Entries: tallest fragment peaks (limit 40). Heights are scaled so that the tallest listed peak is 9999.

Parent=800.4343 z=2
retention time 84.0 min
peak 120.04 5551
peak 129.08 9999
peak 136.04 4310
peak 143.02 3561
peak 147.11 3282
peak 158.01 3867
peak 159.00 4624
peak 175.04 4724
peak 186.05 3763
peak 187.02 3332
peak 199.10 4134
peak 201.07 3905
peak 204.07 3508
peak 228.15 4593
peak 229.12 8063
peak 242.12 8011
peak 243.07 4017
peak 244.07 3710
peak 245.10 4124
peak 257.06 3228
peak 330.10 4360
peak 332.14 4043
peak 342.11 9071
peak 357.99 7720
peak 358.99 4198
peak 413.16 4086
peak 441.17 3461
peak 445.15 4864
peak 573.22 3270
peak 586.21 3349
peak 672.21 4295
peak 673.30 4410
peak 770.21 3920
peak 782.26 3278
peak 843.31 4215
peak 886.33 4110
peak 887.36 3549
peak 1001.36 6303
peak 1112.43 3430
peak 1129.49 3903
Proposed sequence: IDELQDTLNLLQGK (prob. 0.99)
Molecular formula: C69H118N18O25
Calculated mass: 1598.8516 Da
Error: +1.6 ppm
Share of listed intensity explained: 34%
Backbone bonds with an ion: 10 of 13
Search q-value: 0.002
Protein match: Uncharacterized protein (A0A913WWD4)
Location: 2115-2128
Neutral mass: 1598.854 Da
Residues whose order the peaks leave open: I1-D2, T7-L8, N9-L10
Assignments: [(147.11, "y1"), (204.07, "y2"), (332.14, "y3"), (445.15, "y4"), (672.21, "y6"), (886.33, "y8"), (1001.36, "y9"), (1129.49, "y10"), (229.12, "b2"), (357.99, "b3"), (186.05, "y2-18"), (201.07, "a2"), (330.10, "a3")]

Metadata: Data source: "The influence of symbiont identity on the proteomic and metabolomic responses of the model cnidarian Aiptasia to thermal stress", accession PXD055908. The sample comes from Exaiptasia diaphana. Sample details: material: host tissue fraction (symbionts removed). The protease used was trypsin. Fragmentation was carried out by HCD, with Orbitrap Fusion Lumos as the instrument. MS2 resolution: low (0.5 m/z tolerance).